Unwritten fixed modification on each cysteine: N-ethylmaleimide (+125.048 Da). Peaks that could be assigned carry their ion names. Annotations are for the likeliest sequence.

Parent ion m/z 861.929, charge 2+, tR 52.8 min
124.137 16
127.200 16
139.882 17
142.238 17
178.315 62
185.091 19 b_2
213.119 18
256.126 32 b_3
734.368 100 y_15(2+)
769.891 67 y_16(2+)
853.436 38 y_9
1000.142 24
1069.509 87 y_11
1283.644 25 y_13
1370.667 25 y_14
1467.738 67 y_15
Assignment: SPAPSTISESSAASFGVK [fairly confident]
Theoretical neutral mass: 1721.8472 Da
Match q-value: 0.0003
Residues whose order the peaks leave open: S1-P2, T6-I7, S8-E9, S10-K18

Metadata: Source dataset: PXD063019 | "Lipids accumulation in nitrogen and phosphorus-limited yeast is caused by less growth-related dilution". The study covers Yarrowia lipolytica and Rhodotorula toruloides. Experimental condition: strain: IFO0880; material: cells; method: label-free data-dependent acquisition, Orbitrap Fusion Lumos. Digested with trypsin. Dissociation method: HCD.